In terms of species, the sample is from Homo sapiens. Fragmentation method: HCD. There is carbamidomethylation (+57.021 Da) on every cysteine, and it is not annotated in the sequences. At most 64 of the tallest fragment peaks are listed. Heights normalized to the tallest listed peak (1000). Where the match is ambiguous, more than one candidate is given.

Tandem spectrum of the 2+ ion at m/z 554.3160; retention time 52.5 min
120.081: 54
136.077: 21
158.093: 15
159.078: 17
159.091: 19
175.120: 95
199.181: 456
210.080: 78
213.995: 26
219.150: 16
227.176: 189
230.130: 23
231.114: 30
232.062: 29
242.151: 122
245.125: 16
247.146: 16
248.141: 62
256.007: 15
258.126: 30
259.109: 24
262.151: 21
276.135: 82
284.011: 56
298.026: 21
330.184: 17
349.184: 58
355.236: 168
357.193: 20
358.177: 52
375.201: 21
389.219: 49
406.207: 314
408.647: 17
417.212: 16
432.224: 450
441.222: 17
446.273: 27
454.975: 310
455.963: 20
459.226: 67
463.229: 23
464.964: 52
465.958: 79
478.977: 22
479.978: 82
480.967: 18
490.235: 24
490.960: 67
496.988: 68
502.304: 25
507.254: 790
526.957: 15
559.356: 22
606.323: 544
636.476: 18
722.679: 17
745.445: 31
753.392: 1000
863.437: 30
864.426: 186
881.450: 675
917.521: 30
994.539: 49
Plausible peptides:
1) LLQFVTGSSR, 0.99
Mods: none | Formula: C49H82N14O15 | Precursor error: +8.2 ppm | Intensity explained: 79%
Fragment ions:
- y1, 175.12
- y2, 262.15
- y3, 349.18
- y4, 406.21
- y5, 507.25
- y6, 606.32
- y7, 753.39
- y8, 881.45
- y9, 994.54
- b2, 227.18
- b3, 355.24
- b4, 502.30
- y1-NH3, 158.09
- y2-NH3, 245.13
- y8-H2O, 863.44
- y8-NH3, 864.43
- y8-H2O²⁺, 432.22
- a2, 199.18
- int. TG, 159.08
- int. FV-CO, 219.15
- int. LQ, 242.15
- int. FV, 247.15
- int. QF-CO, 248.14
- int. QF, 276.14
- int. QFV, 375.20
- int. LQF, 389.22
- F immonium, 120.08